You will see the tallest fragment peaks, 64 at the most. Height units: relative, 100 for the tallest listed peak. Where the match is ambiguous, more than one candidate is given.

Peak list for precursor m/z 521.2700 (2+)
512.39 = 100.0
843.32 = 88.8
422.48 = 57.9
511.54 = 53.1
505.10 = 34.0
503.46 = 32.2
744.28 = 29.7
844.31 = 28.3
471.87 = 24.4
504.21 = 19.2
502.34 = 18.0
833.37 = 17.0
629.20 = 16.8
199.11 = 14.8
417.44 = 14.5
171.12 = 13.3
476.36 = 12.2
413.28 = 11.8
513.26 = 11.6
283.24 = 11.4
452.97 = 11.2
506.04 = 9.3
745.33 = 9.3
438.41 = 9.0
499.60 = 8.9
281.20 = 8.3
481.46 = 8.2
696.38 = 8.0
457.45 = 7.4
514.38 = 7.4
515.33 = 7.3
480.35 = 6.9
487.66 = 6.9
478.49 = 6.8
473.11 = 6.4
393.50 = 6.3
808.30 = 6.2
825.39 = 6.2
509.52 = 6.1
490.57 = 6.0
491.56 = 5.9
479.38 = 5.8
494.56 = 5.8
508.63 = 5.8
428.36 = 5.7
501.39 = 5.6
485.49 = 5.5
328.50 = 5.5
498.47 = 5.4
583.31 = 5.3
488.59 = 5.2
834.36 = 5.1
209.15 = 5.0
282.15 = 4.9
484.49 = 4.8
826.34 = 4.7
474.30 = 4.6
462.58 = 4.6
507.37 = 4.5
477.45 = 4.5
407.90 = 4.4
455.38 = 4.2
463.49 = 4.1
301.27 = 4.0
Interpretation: VVVDNSGHSK [99%]
Calculated monoisotopic mass: 1040.5251 Da; Error: +0.4 ppm; Share of listed intensity explained: 46%; Cleavages seen: 5 of 9; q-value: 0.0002; Observed mass: 1040.525 Da
Interpreted peaks: [(171.12, "a2"), (199.11, "b2"), (413.28, "b4"), (422.48, "y8++"), (471.87, "y9++"), (512.39, "precursor-H2O++"), (629.20, "y6"), (744.28, "y7"), (745.33, "y7 M+1"), (808.30, "b8"), (825.39, "y8-H2O"), (843.32, "y8"), (844.31, "y8 M+1")]

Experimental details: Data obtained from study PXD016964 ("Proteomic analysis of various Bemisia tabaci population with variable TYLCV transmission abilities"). Organism of origin: Bemisia tabaci. The sample: material: whole adult insects; medium: cotton seedlings. Protein cleavage by trypsin. Mass spectrometer: LTQ Orbitrap Velos. Expect fragment mass errors of up to 0.5 m/z.